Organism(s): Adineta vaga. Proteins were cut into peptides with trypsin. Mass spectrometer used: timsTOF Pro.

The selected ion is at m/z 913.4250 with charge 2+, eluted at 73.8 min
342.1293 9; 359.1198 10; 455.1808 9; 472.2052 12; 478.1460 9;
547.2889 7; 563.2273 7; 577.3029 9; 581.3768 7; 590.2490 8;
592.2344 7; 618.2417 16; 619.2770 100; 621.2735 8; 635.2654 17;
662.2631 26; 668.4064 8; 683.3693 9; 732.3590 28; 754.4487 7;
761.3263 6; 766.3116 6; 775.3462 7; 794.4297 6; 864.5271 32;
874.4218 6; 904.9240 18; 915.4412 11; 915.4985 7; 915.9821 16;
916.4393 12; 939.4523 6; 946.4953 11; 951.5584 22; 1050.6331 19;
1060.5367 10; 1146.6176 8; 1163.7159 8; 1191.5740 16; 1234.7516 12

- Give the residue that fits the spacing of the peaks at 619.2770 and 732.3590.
  Observed difference: 113.0820. Matching residue: leucine or isoleucine (L/I). Residue mass: 113.0841.

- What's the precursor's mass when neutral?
  1824.835 Da = 2 × (m/z − 1.00728).

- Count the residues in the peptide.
  The peptide is 15 residues long.

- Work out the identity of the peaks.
  342.1293 -> int. PDE, 359.1198 -> b3, 455.1808 -> b4-NH3, 472.2052 -> b4, 618.2417 -> b5-NH3, 619.2770 -> y5, 635.2654 -> b5, 732.3590 -> y6, 766.3116 -> b6, 946.4953 -> y8, 1060.5367 -> y9, 1191.5740 -> y10

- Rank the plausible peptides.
  #1 QDDLYMNTIIPDEMK (almost certain)

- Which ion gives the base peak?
  Peak m/z 619.2770 -> y5: the last 5 residues (PDEMK), charge 1+.